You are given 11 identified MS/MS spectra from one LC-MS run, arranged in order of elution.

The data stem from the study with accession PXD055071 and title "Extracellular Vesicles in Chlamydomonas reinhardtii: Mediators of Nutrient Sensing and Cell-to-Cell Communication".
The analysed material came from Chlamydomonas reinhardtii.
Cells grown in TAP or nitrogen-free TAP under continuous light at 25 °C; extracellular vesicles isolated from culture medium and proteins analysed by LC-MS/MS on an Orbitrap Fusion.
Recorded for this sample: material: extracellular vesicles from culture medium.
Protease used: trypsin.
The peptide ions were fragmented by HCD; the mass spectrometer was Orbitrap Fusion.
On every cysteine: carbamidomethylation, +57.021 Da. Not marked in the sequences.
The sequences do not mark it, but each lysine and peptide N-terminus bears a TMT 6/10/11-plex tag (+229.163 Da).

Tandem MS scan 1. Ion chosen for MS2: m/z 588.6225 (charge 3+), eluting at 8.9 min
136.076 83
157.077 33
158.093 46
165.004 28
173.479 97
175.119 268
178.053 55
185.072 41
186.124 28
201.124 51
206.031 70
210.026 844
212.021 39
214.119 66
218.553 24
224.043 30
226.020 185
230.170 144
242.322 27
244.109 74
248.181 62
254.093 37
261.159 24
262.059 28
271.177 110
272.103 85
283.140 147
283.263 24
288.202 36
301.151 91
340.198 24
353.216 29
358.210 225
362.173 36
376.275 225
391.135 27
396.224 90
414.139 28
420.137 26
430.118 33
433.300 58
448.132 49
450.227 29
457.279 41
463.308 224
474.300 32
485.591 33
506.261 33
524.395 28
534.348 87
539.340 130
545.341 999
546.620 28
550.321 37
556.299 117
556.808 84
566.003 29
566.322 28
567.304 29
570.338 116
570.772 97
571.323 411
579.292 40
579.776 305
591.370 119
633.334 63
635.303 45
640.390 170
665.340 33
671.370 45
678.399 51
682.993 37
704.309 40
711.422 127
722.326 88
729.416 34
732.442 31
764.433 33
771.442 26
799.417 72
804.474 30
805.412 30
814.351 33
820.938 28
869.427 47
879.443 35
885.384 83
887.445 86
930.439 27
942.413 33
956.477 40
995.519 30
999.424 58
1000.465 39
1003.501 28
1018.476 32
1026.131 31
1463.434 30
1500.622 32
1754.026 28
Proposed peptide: EM[Oxidation]ESYGGSSGASK
Confidence: 0.90
Could also be: none close
Assigned peaks:
136.076	Y immonium
230.170	cleaved tag
376.275	y1
463.308	y2
534.348	y3
591.370	y4
635.303	b3
678.399	y5
704.309	b4-H2O
722.326	b4
805.412	y7-NH3
885.384	b5
942.413	b6
999.424	b7

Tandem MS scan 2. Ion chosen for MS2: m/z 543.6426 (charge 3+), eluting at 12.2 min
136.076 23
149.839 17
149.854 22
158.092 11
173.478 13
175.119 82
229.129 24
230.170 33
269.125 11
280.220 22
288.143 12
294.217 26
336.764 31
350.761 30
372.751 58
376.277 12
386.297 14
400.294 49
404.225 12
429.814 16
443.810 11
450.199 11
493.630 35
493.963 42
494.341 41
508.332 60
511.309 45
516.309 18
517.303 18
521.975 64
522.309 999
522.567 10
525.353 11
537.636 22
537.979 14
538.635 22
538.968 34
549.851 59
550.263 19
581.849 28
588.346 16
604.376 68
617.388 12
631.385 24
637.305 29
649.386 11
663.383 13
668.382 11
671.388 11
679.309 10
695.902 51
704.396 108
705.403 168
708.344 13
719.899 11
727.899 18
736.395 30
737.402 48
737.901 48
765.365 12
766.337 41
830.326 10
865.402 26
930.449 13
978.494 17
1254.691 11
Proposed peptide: KIVSEM[Oxidation]YER
Confidence: 0.90
Could also be: none close
Assigned peaks:
136.076	Y immonium
158.092	y1-NH3
175.119	y1
230.170	cleaved tag
294.217	b1++
350.761	b2++
400.294	b3++
443.810	b4++
450.199	y3-NH3
508.332	b5++
522.309	prec-CH4SO+++
537.636	prec-H2O+++
550.263	y4-CH4SO
581.849	b6++
663.383	b7++
679.309	y5-CH4SO
727.899	b8++
766.337	y6-CH4SO
830.326	y6
865.402	y7-CH4SO
978.494	y8-CH4SO

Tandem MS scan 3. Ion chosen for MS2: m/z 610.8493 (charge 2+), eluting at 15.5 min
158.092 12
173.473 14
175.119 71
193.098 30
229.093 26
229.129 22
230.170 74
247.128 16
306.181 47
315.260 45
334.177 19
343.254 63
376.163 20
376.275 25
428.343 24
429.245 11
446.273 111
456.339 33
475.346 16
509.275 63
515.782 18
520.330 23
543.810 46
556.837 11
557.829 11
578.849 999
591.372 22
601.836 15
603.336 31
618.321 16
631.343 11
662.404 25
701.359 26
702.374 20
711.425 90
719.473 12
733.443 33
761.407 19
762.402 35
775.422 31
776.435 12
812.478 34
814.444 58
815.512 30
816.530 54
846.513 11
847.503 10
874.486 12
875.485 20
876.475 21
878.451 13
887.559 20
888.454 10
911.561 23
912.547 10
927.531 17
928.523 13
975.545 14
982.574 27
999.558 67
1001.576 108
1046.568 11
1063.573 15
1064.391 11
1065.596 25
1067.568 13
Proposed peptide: LLM[Oxidation]GDTVAR
Confidence: 0.99
Could also be: none close
Assigned peaks:
158.092	y1-NH3
175.119	y1
229.129	y2-NH3
230.170	cleaved tag
315.260	a1
343.254	b1
428.343	a2
429.245	y4-NH3
446.273	y4
456.339	b2
578.849	prec-CH4SO++
601.836	prec-H2O++
618.321	y6
701.359	y7-CH4SO
711.425	b5-CH4SO
775.422	b5
812.478	b6-CH4SO
814.444	y8-CH4SO
876.475	b6
878.451	y8
975.545	b7
982.574	b8-CH4SO
1046.568	b8

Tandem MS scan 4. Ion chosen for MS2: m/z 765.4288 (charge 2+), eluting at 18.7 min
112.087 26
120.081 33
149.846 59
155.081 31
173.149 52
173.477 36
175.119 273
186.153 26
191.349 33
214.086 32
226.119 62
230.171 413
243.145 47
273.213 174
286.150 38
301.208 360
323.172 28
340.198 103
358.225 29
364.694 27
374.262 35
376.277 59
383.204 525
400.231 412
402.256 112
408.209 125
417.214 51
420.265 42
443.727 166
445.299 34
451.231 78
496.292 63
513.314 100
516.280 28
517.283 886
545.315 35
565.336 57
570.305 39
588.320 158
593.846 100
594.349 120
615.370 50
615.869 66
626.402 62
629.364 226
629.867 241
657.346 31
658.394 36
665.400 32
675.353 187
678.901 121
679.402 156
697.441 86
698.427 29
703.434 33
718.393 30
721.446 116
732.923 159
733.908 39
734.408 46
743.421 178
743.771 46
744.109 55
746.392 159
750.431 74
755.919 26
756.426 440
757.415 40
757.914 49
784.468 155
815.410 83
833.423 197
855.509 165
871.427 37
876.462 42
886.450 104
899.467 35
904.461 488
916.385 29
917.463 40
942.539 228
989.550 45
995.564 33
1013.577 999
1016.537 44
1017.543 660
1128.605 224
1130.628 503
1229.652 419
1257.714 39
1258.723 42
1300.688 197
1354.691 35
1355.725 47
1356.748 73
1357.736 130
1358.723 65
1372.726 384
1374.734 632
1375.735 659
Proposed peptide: ATDASASALLPGAR
Confidence: 0.99
Could also be: none close
Assigned peaks:
112.087	R-NH3 immonium
155.081	int. PG
175.119	y1
226.119	int. PGA
230.171	cleaved tag
273.213	a1
286.150	y3-NH3
301.208	b1
374.262	a2
383.204	y4-NH3
400.231	y4
402.256	b2
496.292	y5-NH3
513.314	y5
517.283	b3
570.305	b4-H2O
588.320	b4
626.402	y6
657.346	b5-H2O
675.353	b5
697.441	y7
718.393	a6
746.392	b6
756.426	prec-H2O++
784.468	y8
815.410	b7-H2O
833.423	b7
855.509	y9
876.462	a8
886.450	b8-H2O
904.461	b8
942.539	y10
989.550	a9
995.564	y11-H2O
1013.577	y11
1017.543	b9
1128.605	y12
1130.628	b10
1229.652	y13

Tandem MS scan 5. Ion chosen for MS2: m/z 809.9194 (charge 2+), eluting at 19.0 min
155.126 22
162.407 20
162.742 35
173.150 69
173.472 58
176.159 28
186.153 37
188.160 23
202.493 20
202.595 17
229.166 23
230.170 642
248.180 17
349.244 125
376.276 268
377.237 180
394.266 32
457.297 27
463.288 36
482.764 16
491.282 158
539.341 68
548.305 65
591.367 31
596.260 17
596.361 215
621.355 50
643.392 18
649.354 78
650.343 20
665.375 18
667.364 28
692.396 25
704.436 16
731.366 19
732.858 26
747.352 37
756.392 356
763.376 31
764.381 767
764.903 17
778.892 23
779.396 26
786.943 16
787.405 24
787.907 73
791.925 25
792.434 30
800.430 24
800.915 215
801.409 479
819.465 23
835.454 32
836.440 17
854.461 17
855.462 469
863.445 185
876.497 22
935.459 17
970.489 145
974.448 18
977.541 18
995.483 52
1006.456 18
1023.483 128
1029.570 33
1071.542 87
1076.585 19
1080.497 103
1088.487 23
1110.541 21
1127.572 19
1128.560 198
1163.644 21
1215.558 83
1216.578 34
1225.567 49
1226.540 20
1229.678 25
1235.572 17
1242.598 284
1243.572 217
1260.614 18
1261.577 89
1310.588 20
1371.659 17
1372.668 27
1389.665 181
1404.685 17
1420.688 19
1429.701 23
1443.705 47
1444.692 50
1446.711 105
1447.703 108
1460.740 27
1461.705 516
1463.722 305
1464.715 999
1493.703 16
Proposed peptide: FNGTDVCGYK
Confidence: 0.99
Could also be: none close
Assigned peaks:
230.170	cleaved tag
349.244	a1
376.276	y1
377.237	b1
463.288	a2
491.282	b2
539.341	y2
548.305	b3
596.361	y3
621.355	a4
649.354	b4
747.352	b5-NH3
756.392	y4
764.381	b5
800.915	prec-H2O++
801.409	prec-NH3++
835.454	a6
855.462	y5
863.445	b6
970.489	y6
995.483	a7
1006.456	b7-NH3
1023.483	b7
1071.542	y7
1080.497	b8
1110.541	y8-H2O
1128.560	y8
1225.567	b9-H2O
1226.540	b9-NH3
1242.598	y9
1243.572	b9

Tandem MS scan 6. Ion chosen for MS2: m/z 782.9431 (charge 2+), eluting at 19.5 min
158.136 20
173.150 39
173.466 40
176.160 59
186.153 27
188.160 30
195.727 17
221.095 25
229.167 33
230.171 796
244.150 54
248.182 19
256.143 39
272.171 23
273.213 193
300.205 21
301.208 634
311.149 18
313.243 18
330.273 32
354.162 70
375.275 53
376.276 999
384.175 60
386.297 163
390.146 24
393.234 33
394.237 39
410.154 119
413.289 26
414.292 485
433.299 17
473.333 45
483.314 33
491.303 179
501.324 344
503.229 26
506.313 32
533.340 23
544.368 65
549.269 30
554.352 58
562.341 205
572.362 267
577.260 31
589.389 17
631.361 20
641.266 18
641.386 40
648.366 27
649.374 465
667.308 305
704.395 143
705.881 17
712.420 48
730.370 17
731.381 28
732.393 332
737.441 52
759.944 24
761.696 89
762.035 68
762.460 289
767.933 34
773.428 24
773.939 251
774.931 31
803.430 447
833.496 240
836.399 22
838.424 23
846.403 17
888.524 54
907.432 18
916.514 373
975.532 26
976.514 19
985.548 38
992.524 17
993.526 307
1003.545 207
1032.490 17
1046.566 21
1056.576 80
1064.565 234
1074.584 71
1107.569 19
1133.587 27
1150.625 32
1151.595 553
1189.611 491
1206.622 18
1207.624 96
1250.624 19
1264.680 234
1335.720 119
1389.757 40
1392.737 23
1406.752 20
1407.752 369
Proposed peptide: AISACALSADK
Confidence: 0.99
Could also be: none close
Assigned peaks:
230.171	cleaved tag
273.213	a1
301.208	b1
376.276	y1
386.297	a2
390.146	int. SACA
414.292	b2
473.333	a3
483.314	b3-H2O
491.303	y2
501.324	b3
544.368	a4
554.352	b4-H2O
562.341	y3
572.362	b4
631.361	y4-H2O
649.374	y4
704.395	a5
732.393	b5
762.460	y5
773.939	prec-H2O++
803.430	b6
833.496	y6
888.524	a7
916.514	b7
993.526	y7
1003.545	b8
1056.576	b9-H2O
1064.565	y8
1074.584	b9
1133.587	y9-H2O
1151.595	y9
1189.611	b10
1264.680	y10

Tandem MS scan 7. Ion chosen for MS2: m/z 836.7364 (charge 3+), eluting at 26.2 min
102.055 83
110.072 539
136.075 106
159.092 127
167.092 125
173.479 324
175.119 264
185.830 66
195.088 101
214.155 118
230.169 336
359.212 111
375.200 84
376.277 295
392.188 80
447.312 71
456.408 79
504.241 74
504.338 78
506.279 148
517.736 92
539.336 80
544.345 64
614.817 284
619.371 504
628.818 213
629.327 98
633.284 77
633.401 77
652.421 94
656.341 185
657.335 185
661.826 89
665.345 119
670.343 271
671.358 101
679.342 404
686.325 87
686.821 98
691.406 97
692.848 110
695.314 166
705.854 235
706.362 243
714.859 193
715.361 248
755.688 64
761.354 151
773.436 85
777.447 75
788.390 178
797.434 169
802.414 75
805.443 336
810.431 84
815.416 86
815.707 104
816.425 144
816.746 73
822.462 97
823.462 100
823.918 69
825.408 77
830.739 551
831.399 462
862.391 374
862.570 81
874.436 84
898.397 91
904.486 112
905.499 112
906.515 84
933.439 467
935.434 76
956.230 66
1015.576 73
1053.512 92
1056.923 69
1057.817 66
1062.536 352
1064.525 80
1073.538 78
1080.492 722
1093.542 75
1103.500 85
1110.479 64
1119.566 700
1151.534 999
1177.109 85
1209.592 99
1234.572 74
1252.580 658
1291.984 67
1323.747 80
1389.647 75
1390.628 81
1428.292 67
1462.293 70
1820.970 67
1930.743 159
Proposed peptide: EFLWQEGHTAFATQEEAER
Confidence: 0.99
Could also be: none close
Assigned peaks:
102.055	E immonium
110.072	H immonium
159.092	W immonium
167.092	int. GH-CO
175.119	y1
195.088	int. GH
230.169	cleaved tag
359.212	b1
375.200	y3
504.241	y4
506.279	b2
619.371	b3
628.818	b8++
633.284	y5
670.343	b9-H2O++
679.342	b9++
686.325	y12-H2O++
686.821	y12-H2O++ 13C
695.314	y12++
705.854	b10-H2O++
706.362	b10-H2O++ 13C
714.859	b10++
715.361	b10++ 13C
761.354	y6
777.447	a4
788.390	b11++
805.443	b4
823.918	b12++
830.739	prec-H2O+++
862.391	y7
874.436	b13++
933.439	y8
1062.536	b6
1080.492	y9
1119.566	b7
1151.534	y10
1234.572	y11-H2O
1252.580	y11
1389.647	y12

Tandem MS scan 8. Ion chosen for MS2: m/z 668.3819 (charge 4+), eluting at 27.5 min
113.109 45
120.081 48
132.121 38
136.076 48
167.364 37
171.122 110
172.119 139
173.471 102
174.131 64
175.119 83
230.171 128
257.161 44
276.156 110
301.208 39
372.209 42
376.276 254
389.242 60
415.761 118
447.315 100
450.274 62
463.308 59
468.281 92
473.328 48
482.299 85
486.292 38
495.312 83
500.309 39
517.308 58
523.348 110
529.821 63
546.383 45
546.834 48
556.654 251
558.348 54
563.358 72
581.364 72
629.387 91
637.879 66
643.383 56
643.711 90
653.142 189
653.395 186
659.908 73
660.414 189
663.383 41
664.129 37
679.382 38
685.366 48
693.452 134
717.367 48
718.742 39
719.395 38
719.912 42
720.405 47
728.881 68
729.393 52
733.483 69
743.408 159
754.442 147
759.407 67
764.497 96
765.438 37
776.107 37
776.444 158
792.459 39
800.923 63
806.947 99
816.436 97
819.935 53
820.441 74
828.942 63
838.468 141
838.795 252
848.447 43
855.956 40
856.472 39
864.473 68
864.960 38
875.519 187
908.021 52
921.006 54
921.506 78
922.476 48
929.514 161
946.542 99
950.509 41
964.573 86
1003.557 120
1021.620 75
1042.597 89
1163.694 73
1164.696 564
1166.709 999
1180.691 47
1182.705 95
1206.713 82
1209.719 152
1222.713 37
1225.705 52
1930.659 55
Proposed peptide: QKDLDAGRLPDFLPETAAVR
Confidence: 0.90
Could also be: none close
Assigned peaks:
120.081	F immonium
175.119	y1
230.171	cleaved tag
257.161	y2-NH3
372.209	y7++
415.761	b3++
463.308	b4-H2O++
517.308	y5
529.821	b5++
556.654	b11+++
643.383	b13+++
663.383	b8-NH3++
664.129	prec-NH3++++
718.742	b15+++
719.912	b9-NH3++
743.408	y7
776.107	b17+++
806.947	y15++
838.468	y8-H2O
855.956	y16-NH3++
856.472	y8
864.473	y16++
908.021	b12++
921.006	y17++
921.506	y17++ 13C
964.573	b13++
1003.557	y9

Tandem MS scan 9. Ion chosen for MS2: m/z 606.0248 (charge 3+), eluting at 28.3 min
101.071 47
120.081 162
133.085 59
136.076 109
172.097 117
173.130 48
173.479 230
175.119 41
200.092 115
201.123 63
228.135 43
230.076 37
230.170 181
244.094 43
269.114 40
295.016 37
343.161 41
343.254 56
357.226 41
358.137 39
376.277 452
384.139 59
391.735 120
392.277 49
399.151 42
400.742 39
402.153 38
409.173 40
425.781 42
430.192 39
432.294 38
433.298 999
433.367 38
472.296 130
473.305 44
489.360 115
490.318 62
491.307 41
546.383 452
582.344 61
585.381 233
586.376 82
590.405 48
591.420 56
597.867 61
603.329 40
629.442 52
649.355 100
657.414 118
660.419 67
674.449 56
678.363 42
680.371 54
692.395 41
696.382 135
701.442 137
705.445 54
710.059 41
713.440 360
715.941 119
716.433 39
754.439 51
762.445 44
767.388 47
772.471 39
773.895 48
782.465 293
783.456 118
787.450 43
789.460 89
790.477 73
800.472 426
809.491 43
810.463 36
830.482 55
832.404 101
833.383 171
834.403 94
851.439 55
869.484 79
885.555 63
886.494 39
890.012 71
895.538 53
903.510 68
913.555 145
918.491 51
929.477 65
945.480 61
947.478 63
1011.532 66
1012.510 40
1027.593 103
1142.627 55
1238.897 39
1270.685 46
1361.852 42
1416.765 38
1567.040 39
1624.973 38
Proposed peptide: LELQSLNDQLGK
Confidence: 0.99
Could also be: none close
Assigned peaks:
101.071	Q immonium
173.130	int. SL-CO
201.123	int. SL
228.135	int. LN
230.076	int. ND
230.170	cleaved tag
244.094	int. DQ
343.161	int. LND
343.254	b1
358.137	int. NDQ
376.277	y1
430.192	int. SLND
433.298	y2
472.296	b2
546.383	y3
585.381	b3
657.414	y4-NH3
713.440	b4
782.465	b5-H2O
789.460	y5
800.472	b5
885.555	a6
895.538	b6-H2O
903.510	y6
913.555	b6
1027.593	b7
1142.627	b8
1270.685	b9

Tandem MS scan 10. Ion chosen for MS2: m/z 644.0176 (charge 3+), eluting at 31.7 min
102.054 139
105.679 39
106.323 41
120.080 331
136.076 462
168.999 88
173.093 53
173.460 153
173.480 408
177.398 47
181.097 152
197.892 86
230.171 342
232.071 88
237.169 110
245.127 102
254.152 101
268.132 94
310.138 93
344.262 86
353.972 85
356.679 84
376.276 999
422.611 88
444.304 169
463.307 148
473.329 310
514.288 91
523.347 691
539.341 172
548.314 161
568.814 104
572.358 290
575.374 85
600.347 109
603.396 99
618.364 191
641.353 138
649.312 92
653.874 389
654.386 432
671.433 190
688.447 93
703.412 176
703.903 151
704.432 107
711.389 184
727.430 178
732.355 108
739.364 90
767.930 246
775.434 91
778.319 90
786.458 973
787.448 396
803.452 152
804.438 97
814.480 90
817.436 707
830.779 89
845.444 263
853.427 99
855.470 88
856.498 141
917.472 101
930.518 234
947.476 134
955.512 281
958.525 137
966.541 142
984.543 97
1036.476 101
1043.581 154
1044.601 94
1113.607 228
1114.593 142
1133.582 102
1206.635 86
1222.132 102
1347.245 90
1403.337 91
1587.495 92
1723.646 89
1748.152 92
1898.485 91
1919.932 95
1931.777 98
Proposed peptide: TIQVDPTEYMFK
Confidence: 0.99
Could also be: none close
Assigned peaks:
102.054	E immonium
120.080	F immonium
136.076	Y immonium
230.171	cleaved tag
376.276	y1
444.304	b2
523.347	y2
572.358	b3
654.386	y3
671.433	b4
786.458	b5
817.436	y4
966.541	b7-H2O
984.543	b7
1113.607	b8

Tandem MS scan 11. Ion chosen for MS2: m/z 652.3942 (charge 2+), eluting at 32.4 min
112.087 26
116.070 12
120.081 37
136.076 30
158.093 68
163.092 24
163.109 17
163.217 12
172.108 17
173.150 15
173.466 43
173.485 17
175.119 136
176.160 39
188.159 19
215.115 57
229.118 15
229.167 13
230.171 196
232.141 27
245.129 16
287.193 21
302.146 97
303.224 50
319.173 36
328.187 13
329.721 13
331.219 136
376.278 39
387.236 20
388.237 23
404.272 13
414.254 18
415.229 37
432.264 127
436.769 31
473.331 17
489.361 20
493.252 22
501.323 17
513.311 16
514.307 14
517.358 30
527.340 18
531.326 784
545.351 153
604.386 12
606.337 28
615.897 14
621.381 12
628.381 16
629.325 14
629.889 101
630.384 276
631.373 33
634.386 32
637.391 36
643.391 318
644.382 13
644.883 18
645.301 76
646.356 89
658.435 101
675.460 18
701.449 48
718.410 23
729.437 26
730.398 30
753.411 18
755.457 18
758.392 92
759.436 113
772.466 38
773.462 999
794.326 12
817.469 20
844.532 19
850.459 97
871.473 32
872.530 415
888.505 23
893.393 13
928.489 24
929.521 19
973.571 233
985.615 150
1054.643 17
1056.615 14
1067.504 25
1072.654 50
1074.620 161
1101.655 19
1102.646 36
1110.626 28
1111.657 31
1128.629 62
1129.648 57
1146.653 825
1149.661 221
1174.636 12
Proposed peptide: TTLLDVLSGR
Confidence: 0.99
Could also be: none close
Assigned peaks:
112.087	R-NH3 immonium
158.093	y1-NH3
175.119	y1
215.115	y2-NH3
229.118	int. LD
230.171	cleaved tag
232.141	y2
302.146	y3-NH3
303.224	a1
319.173	y3
328.187	int. LDV
331.219	b1
404.272	a2
414.254	b2-H2O
415.229	y4-NH3
432.264	b2
436.769	y8++
513.311	y5-H2O
517.358	a3
527.340	b3-H2O
531.326	y5
545.351	b3
629.325	y6-NH3
643.391	prec-H2O++
646.356	y6
658.435	b4
755.457	b5-H2O
759.436	y7
773.462	b5
844.532	a6
872.530	b6
973.571	y9
985.615	b7
1054.643	b8-H2O
1072.654	b8
1111.657	b9-H2O